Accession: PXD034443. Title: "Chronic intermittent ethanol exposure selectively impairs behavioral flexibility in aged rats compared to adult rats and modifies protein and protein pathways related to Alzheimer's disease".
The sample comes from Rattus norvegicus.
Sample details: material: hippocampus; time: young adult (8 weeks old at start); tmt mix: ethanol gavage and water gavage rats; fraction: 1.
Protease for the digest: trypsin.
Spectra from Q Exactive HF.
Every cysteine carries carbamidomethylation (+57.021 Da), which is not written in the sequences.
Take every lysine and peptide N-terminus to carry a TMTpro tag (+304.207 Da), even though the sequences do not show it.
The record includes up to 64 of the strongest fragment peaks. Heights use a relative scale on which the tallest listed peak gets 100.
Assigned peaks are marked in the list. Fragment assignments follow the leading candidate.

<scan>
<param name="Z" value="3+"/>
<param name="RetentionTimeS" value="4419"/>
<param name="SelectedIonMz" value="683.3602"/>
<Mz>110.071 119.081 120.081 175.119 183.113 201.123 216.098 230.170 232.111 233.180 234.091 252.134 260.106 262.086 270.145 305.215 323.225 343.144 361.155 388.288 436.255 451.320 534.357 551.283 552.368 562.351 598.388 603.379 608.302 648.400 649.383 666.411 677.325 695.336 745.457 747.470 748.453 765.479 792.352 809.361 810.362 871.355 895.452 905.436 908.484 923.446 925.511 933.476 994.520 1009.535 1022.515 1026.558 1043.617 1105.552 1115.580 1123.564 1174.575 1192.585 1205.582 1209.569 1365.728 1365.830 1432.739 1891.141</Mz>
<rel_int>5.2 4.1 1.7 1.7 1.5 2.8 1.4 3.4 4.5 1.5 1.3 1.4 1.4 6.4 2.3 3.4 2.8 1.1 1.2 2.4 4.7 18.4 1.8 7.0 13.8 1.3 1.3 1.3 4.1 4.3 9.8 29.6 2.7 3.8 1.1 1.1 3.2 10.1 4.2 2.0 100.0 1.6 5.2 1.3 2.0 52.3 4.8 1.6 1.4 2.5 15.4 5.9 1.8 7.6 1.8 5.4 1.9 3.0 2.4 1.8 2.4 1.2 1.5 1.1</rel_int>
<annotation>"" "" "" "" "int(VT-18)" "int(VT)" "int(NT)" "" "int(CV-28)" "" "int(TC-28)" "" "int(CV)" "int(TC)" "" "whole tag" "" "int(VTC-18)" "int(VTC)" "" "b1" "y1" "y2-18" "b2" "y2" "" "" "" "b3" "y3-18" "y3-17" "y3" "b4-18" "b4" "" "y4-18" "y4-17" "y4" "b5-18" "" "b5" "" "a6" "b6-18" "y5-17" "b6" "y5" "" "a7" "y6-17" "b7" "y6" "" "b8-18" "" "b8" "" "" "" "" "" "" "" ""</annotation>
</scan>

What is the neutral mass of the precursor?
2047.059 Da = 3 × (m/z − 1.00728).

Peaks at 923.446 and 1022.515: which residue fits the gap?
A gap of 99.069 fits valine (V), residue mass 99.068.

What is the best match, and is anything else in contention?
{"MDGSDIVTCVNTK": "99%"}

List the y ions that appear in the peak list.
y1, y2, y3, y4, y5 and y6.